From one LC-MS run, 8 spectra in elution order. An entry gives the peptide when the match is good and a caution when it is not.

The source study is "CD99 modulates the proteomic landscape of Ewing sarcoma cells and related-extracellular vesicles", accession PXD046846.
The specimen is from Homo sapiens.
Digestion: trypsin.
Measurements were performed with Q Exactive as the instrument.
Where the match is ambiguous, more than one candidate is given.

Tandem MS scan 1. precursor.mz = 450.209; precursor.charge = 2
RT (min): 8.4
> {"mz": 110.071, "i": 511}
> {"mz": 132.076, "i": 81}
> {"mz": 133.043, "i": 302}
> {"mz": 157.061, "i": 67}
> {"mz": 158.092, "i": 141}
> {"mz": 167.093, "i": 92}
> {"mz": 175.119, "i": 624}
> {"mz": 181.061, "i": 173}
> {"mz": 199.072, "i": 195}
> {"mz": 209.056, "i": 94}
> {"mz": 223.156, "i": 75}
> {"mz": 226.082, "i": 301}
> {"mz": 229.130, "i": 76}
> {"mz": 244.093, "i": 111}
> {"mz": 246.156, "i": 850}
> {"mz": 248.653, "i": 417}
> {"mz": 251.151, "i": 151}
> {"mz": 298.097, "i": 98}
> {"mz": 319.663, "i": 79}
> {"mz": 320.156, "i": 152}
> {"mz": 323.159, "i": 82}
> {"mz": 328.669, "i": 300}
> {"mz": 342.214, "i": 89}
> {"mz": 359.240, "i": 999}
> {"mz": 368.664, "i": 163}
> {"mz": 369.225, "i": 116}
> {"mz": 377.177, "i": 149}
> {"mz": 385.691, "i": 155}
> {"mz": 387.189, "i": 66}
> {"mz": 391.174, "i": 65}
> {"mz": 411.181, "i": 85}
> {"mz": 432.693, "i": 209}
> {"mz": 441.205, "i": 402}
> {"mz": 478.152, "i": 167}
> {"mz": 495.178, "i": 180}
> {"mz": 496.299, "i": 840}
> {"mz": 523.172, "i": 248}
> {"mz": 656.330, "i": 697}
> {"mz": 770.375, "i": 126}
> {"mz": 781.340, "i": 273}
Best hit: ENC(+57.02)HLAR (99%)
Calculated monoisotopic mass: 898.4079 Da | Taxon: Bos taurus | Precursor neutral mass: 898.403 Da | Termini: one end was not made by the enzyme
Peak assignments: 110.071 [H immonium], 133.043 [C(cam) immonium], 158.092 [y1-NH3], 175.119 [y1], 223.156 [int. HL-CO], 226.082 [b2-H2O], 229.130 [y2-NH3], 244.093 [b2], 246.156 [y2], 248.653 [y4^2], 251.151 [int. HL], 298.097 [int. C(+57.02)H], 320.156 [y5-NH3^2], 328.669 [y5^2], 342.214 [y3-NH3], 359.240 [y3], 377.177 [y6-NH3^2], 385.691 [y6^2], 411.181 [int. C(+57.02)HL], 441.205 [parent-H2O^2], 496.299 [y4], 523.172 [b4-H2O], 656.330 [y5], 770.375 [y6]

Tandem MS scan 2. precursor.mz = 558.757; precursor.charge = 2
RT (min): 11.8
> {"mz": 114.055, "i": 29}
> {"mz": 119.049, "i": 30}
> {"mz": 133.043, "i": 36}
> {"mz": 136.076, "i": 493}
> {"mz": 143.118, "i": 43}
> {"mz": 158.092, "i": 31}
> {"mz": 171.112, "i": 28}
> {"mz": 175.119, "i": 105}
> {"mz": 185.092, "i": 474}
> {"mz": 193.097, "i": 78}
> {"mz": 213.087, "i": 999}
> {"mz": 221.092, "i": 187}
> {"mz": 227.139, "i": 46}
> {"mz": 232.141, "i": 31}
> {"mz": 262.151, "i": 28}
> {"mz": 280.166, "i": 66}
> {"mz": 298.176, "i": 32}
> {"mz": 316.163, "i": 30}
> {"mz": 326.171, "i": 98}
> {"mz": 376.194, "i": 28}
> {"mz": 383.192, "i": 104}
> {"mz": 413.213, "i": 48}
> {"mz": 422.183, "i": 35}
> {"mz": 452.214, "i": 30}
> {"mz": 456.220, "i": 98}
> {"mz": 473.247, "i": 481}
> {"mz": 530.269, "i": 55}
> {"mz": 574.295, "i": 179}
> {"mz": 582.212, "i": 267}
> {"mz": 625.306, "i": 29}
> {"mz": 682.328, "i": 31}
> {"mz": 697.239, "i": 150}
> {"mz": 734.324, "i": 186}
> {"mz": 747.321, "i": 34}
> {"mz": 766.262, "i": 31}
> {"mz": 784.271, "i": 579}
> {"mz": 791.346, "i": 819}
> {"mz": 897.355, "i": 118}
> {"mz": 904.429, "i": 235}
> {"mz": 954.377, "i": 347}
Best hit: (+26.02)-ADIGC(+57.02)TPGSGR (85%); something unlisted (15%)
Calculated monoisotopic mass: 1115.5030 Da | Taxon: Bos taurus | Precursor neutral mass: 1115.499 Da
Peak assignments: 133.043 [C(cam) immonium], 143.118 [int. IG-CO], 158.092 [y1-NH3], 171.112 [int. IG], 175.119 [y1], 185.092 [a2], 213.087 [b2], 232.141 [y2], 298.176 [a3], 326.171 [b3], 376.194 [y4], 383.192 [b4], 456.220 [y5-NH3], 473.247 [y5], 574.295 [y6], 734.324 [y7], 791.346 [y8], 904.429 [y9]

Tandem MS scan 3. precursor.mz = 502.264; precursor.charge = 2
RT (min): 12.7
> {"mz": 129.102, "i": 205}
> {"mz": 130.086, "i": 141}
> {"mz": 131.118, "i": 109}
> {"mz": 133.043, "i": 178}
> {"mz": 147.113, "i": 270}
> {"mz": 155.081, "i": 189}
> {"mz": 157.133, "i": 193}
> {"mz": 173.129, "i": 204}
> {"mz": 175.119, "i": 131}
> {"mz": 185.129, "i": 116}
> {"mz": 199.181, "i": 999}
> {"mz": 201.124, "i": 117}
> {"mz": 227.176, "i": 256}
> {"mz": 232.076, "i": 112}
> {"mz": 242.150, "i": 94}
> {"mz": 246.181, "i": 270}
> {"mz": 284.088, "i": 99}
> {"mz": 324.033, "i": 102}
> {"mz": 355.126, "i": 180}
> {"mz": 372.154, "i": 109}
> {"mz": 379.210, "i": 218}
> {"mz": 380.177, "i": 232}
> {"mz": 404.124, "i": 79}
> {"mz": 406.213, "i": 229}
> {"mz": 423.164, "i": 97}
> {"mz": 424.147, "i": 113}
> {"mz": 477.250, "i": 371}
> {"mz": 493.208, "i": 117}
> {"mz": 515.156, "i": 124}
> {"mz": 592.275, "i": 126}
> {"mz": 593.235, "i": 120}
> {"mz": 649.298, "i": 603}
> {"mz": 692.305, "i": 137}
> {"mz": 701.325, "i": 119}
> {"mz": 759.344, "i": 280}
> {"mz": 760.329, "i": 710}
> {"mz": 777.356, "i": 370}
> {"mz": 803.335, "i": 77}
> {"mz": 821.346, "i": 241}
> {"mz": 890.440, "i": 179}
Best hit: ILQGDAC(+57.02)VK (99%)
Calculated monoisotopic mass: 1002.5168 Da | Taxon: Bos taurus | Precursor neutral mass: 1002.513 Da | Termini: one end was not made by the enzyme
Peak assignments: 129.102 [y1-H2O], 130.086 [y1-NH3], 133.043 [C(cam) immonium], 147.113 [y1], 199.181 [a2], 227.176 [b2], 232.076 [int. AC(+57.02)], 242.150 [int. LQ], 246.181 [y2], 372.154 [int. QGDA], 380.177 [y7-H2O^2], 404.124 [int. GDAC(+57.02)], 406.213 [y3], 477.250 [y4], 592.275 [y5], 649.298 [y6], 759.344 [y7-H2O], 760.329 [y7-NH3], 777.356 [y7], 890.440 [y8]

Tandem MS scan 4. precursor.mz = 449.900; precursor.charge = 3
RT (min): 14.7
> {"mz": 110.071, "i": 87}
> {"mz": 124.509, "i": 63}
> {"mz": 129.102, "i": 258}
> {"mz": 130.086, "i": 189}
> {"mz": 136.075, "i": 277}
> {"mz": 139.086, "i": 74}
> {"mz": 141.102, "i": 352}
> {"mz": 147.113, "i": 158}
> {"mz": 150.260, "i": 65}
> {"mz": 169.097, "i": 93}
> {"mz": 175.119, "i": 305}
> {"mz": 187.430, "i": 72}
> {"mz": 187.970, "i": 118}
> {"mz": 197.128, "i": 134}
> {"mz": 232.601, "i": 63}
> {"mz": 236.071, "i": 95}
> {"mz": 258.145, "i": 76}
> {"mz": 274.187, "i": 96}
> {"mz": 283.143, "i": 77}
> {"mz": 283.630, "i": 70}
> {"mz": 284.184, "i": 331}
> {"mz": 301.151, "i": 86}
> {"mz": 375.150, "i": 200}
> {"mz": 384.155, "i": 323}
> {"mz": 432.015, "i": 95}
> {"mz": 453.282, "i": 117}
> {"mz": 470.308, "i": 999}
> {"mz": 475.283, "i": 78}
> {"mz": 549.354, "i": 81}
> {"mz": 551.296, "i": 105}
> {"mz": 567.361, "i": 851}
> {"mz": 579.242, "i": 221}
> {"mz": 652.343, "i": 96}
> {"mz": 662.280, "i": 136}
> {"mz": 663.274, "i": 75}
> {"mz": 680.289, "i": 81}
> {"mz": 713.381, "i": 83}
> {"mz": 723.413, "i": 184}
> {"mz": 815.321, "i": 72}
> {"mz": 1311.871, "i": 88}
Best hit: KD(+57.02)YDTTPPVVR (40%); (+57.02)-KDYDTTPPVVR (30%); K(+57.02)DYDTTPPVVR (5%); something unlisted (25%)
Positional isomers that this scan does not fully resolve.
Precursor neutral mass: 1346.678 Da
Peak assignments for the first candidate: 136.075 [Y immonium], 175.119 [y1], 197.128 [int. PV], 274.187 [y2], 283.143 [b2-H2O], 284.184 [y5^2], 301.151 [b2], 453.282 [y4-NH3], 470.308 [y4], 567.361 [y5], 579.242 [b4], 662.280 [b5-H2O], 680.289 [b5]

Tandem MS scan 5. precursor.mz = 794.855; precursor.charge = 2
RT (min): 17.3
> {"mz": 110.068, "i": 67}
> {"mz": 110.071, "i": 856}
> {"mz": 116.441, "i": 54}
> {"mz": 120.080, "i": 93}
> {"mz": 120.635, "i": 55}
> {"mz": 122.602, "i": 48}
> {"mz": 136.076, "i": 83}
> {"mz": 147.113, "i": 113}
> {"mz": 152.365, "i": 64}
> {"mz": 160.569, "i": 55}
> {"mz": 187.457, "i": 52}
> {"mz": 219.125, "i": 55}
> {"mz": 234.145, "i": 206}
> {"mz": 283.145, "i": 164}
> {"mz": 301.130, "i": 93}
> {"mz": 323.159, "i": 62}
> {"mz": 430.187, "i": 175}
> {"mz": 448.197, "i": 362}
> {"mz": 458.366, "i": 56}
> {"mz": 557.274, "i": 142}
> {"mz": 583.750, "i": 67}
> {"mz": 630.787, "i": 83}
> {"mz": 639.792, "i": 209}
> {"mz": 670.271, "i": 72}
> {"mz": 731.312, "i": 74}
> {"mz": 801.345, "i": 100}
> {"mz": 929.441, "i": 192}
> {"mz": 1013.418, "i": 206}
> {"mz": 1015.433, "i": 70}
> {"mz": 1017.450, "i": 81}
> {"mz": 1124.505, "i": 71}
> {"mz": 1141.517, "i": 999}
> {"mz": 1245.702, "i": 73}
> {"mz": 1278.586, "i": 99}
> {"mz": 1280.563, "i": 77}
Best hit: FYHPDKEDGMLSK, carrying a sodium ion in place of a proton (+21.982 Da) at an undetermined site (90%)
Taxon: Bos taurus | Precursor neutral mass: 1587.695 Da
Peak assignments: 110.071 [H immonium], 120.080 [F immonium], 136.076 [Y immonium], 147.113 [y1], 234.145 [y2], 283.145 [a2], 301.130 [int. YH], 430.187 [b3-H2O], 448.197 [b3], 630.787 [y11-H2O^2], 639.792 [y11^2], 801.345 [y7], 929.441 [y8], 1124.505 [y10-NH3], 1141.517 [y10], 1278.586 [y11]

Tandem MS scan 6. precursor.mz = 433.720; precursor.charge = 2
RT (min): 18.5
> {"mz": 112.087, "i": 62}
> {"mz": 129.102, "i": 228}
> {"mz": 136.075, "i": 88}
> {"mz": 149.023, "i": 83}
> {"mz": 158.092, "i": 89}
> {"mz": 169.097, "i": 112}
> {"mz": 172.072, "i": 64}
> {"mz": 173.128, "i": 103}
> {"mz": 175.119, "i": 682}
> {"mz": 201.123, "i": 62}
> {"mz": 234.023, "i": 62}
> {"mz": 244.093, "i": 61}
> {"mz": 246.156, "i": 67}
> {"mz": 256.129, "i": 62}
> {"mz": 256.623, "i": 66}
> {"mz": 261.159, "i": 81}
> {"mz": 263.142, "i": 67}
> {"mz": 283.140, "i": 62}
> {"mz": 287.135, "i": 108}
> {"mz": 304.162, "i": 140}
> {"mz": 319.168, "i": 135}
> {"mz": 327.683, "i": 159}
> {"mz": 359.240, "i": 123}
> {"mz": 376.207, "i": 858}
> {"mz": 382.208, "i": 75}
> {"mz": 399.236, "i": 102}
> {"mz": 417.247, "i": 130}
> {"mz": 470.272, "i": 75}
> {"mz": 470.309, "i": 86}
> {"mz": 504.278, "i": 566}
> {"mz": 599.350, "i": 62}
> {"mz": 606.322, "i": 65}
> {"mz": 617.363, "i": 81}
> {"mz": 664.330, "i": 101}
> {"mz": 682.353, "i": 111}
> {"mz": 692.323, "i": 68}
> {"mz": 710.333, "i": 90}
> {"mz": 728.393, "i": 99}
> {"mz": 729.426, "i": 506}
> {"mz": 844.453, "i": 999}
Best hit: DGALELAR with a sodium ion in place of a proton (+21.982 Da); the site is not settled (90%)
Taxon: Bos taurus | Precursor neutral mass: 865.425 Da
Peak assignments: 112.087 [R-NH3 immonium], 158.092 [y1-NH3], 175.119 [y1], 244.093 [b3], 246.156 [y2], 359.240 [y3], 376.207 [y7^2], 606.322 [y5-NH3], 664.330 [a7], 692.323 [b7]

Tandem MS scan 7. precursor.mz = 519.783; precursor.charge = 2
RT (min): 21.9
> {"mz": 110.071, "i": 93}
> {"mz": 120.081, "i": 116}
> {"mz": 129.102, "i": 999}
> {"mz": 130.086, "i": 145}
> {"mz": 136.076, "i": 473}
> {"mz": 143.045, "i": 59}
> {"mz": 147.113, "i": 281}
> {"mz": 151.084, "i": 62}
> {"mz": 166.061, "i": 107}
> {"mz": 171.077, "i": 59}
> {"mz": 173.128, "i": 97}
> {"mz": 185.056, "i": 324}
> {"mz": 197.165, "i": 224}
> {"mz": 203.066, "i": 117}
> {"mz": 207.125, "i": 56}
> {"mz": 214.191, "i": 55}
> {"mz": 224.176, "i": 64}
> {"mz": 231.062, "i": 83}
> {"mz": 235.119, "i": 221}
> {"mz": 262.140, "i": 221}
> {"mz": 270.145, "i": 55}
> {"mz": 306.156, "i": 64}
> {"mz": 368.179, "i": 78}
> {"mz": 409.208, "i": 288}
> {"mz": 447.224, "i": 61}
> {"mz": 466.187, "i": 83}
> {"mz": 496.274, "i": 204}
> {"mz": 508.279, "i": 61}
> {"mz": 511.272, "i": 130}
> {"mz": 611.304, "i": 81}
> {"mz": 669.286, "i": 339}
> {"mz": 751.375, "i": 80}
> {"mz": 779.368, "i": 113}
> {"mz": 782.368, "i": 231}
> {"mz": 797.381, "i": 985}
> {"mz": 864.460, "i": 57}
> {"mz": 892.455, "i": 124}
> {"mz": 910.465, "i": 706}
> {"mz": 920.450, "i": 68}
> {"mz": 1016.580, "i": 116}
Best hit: KIWDVVEK plus a sodium ion in place of a proton (+21.982 Da), site not determined (90%)
Precursor neutral mass: 1037.551 Da
Peak assignments: 129.102 [y1-H2O], 130.086 [y1-NH3], 147.113 [y1], 214.191 [a2], 224.176 [b2-H2O], 306.156 [y5^2], 447.224 [y7-NH3^2], 496.274 [y4], 511.272 [parent-NH3^2], 611.304 [y5], 779.368 [y6-H2O], 797.381 [y6], 864.460 [a7], 892.455 [b7], 910.465 [y7]

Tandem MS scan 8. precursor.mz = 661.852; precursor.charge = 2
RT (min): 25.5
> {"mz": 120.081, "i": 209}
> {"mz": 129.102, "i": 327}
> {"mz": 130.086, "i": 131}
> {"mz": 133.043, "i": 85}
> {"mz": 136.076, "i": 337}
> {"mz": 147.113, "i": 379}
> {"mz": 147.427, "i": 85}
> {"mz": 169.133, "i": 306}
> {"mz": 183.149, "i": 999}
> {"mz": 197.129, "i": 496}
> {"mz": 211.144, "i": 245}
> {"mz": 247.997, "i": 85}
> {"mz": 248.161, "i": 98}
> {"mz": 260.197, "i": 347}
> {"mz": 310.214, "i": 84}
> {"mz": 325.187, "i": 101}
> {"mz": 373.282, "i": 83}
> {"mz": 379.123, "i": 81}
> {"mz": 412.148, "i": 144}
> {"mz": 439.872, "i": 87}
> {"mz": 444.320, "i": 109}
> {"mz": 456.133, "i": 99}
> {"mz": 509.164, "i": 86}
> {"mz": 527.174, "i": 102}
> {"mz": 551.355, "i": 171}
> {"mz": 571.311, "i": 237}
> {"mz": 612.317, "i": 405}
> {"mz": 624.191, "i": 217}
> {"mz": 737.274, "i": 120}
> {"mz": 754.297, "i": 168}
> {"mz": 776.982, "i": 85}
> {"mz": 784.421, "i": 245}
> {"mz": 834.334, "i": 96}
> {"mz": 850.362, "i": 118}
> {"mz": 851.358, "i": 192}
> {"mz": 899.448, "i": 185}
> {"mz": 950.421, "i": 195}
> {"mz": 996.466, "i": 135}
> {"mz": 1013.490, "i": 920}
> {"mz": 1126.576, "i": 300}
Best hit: VPINDGN(-17.03)GEAILK (70%); something unlisted (30%)
Precursor neutral mass: 1321.689 Da
Peak assignments: 129.102 [y1-H2O], 130.086 [y1-NH3], 147.113 [y1], 169.133 [a2], 183.149 [int. PI-CO], 197.129 [b2], 211.144 [int. PI], 260.197 [y2], 310.214 [b3], 325.187 [int. PIN], 373.282 [y3], 444.320 [y4], 612.317 [y12^2], 784.421 [y8], 899.448 [y9], 950.421 [b10], 996.466 [y10-NH3], 1013.490 [y10], 1126.576 [y11]